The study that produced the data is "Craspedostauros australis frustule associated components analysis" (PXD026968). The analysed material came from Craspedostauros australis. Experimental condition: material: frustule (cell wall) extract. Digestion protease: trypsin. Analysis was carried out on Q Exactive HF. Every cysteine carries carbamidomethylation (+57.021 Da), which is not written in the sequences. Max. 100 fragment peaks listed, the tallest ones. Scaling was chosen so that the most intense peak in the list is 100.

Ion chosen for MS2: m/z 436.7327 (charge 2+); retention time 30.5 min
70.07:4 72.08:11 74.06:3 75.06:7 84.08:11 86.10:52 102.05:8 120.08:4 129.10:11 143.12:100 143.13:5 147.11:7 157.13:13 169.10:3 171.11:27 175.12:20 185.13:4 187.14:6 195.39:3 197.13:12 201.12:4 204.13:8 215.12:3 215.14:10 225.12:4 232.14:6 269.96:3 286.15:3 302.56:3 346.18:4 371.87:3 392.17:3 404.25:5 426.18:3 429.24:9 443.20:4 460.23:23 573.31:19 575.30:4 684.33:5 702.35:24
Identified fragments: 175.12: y1+; 232.14: y2+; 346.18: y3+; 460.23: y4+; 573.31: y5+; 702.35: y6+; 171.11: b2+; 215.12: y2-NH3+; 443.20: y4-NH3+; 143.12: a2+; 86.10: imm. L/I; 102.05: imm. E
Top hit: GIELNNGR
Posterior probability: 0.99
Elemental formula: C35H61N13O13; Precursor mass error: -0.4 ppm; Backbone bonds with an ion: 6 of 7; Protein: Plastid light harvesting protein (CAUS1442_LOCUS14572, A0A7R9ZSV2); Order taken from the database: G1-I2